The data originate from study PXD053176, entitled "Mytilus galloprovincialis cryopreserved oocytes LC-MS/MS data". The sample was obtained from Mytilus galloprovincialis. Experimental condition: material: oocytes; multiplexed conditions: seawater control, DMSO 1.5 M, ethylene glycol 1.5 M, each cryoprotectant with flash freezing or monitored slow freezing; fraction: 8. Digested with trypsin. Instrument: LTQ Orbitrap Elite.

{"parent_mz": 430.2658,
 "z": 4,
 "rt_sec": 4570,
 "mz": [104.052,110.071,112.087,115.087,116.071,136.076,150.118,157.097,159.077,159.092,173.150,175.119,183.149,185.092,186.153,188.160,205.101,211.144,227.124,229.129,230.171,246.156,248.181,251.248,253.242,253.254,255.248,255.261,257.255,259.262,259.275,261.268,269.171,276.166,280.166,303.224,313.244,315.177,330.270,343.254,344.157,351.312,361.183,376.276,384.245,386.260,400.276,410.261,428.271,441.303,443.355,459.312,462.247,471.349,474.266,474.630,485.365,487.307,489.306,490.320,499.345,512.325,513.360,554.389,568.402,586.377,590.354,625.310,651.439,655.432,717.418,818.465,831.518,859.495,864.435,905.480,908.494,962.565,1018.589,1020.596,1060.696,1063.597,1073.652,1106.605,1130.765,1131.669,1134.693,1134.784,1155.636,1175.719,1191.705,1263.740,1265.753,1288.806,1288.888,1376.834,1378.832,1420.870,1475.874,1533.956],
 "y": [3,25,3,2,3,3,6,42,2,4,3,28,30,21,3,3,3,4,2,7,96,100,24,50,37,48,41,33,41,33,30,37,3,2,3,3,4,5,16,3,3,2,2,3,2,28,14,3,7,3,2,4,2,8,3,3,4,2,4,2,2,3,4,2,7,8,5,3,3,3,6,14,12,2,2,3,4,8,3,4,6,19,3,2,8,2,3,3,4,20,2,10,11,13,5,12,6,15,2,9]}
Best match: SPIK(tmt)TMK(tmt)IDAR
Posterior probability: 99%
Not ruled out: none
Mods: a TMT 6/10/11-plex tag on K4 and a TMT 6/10/11-plex tag on K7
Molecular formula: C70[13C]8H138N18[15N]2O20S
Monoisotopic mass: 1717.0326 Da
Precursor mass error: +0.9 ppm
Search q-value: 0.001
Observed mass: 1717.034 Da
Ion assignments: 175.12 [y1], 246.16 [y2], 361.18 [y3], 474.27 [y4], 831.52 [y5], 962.57 [y6], 1420.87 [y8], 1533.96 [y9], 384.25 [y9^4], 185.09 [b2], 655.43 [b4], 229.13 [y2-17], 344.16 [y3-17], 280.17 [b3-18], 157.10 [a2], 568.40 [int. PIK(tmt)], 586.38 [int. K(tmt)ID], 590.35 [int. K(tmt)TM], 717.42 [int. MK(tmt)ID], 104.05 [Imm-M], 112.09 [Imm-R-17], 230.17 [tag ion]